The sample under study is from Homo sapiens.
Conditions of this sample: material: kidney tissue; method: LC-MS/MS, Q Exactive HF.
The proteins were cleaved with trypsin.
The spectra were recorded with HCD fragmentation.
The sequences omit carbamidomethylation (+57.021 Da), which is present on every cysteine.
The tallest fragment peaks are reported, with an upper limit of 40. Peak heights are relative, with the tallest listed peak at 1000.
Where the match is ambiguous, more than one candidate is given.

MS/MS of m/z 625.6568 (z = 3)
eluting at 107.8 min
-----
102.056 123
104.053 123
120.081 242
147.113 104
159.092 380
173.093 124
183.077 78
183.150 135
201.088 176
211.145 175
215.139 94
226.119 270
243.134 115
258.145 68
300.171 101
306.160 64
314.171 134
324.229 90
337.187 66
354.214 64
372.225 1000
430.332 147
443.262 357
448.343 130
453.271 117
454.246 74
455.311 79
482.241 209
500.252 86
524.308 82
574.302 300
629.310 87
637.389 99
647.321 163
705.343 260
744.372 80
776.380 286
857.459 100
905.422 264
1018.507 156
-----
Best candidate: EALWFPLLEAMMAPQK (high, 99%)
Modified residues: none | Theoretical neutral mass: 1873.9470 Da | Error: +0.8 ppm | Share of listed intensity explained: 90% | Cleavages seen: 13 of 15 | Source protein: Vacuolar protein sorting-associated protein 8 homolog (VPS8, Q8N3P4) | Protein's organism: Homo sapiens | Measured neutral mass: 1873.949 Da | Residues whose order the peaks leave open: E1-A2, P14-Q15
Peak identities:
147.11 y(1)+
372.23 y(3)+
443.26 y(4)+
574.30 y(5)+
705.34 y(6)+
776.38 y(7)+
905.42 y(8)+
1018.51 y(9)+
201.09 b(2)+
314.17 b(3)+
500.25 b(4)+
647.32 b(5)+
744.37 b(6)+
857.46 b(7)+
258.15 y(2)-NH3+
354.21 y(3)-H2O+
183.08 b(2)-H2O+
482.24 b(4)-H2O+
629.31 b(5)-H2O+
102.06 a(1)+
173.09 a(2)+
183.15 PL-CO internal
211.15 PL internal
215.14 LE-CO internal
226.12 PQ internal
243.13 LE internal
300.17 LW internal
324.23 PLL internal
453.27 PLLE internal
524.31 PLLEA internal
104.05 imm. M
120.08 imm. F
159.09 imm. W